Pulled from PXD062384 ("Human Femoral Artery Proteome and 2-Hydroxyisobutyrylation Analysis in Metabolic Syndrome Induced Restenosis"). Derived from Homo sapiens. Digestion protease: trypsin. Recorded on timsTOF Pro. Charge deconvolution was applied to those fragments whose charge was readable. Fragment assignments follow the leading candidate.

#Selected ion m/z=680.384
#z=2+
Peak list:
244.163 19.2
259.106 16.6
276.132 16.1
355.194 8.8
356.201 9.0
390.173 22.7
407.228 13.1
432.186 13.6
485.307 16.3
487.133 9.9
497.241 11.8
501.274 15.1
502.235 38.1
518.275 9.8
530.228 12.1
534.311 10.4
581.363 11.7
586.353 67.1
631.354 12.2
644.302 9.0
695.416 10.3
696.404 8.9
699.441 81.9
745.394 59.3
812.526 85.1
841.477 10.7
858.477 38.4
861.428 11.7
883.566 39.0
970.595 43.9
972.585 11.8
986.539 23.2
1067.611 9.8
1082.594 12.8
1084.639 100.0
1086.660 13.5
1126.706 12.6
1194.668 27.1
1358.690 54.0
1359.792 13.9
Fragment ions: y10 1084.639, y7 812.526, y6 699.441, y5 586.353, y9 970.595, y8 883.566, y11-H2O 1194.668, b3 390.173, y2 244.163, b2-NH3 259.106, y4 485.307, b2 276.132, b5-H2O 530.228, y10-NH3(2+) 534.311, y10-NH3 1067.611, b6-NH3 644.302, y3-NH3 355.194
Matches:
  FQNSAILTIQPK (0.99)
Explained intensity: 58%; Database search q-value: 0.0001